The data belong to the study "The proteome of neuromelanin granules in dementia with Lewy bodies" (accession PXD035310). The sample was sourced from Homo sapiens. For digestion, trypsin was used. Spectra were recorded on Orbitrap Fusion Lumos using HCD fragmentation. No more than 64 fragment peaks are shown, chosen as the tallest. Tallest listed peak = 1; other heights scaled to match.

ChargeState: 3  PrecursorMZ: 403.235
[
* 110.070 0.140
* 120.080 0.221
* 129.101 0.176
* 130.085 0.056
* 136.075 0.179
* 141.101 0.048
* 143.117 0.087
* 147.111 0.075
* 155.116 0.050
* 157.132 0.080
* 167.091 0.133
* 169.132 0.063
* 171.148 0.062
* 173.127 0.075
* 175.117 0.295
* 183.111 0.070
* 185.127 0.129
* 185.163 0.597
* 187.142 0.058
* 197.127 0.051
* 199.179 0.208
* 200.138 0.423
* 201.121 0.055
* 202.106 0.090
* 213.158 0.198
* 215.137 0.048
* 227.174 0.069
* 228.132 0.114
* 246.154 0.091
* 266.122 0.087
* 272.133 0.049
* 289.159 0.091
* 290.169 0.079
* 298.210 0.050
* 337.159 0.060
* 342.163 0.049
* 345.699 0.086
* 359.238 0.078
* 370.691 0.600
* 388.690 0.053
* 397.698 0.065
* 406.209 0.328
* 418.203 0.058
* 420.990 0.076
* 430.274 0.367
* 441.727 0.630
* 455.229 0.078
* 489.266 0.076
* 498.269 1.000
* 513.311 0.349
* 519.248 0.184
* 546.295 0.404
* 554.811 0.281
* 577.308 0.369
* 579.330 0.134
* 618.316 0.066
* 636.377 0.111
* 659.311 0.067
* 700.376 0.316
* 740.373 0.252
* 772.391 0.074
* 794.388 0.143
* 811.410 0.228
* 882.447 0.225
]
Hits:
- VLIAAH[Carbamidomethyl]GNSLR [0.75]
Precursor neutral mass: 1206.683 Da
Peak labels: {"110.07": "immonium H", "157.13": "internal IA-CO", "173.13": "internal SL-CO", "175.12": "y1", "183.11": "internal SL-H2O", "185.13": "internal IA", "185.16": "a2", "199.18": "internal LI-CO", "201.12": "internal SL", "213.16": "b2", "227.17": "internal LI", "266.12": "internal AH[Carbamidomethyl]", "298.21": "internal LIA", "337.16": "internal AAH[Carbamidomethyl]", "370.69": "y6 2+", "397.70": "y7-NH3 2+", "406.21": "y7 2+", "441.73": "y8 2+", "489.27": "y9-H2O 2+", "498.27": "y9 2+", "546.30": "y5", "554.81": "y10 2+", "740.37": "y6", "794.39": "y7-NH3", "811.41": "y7", "882.45": "y8"}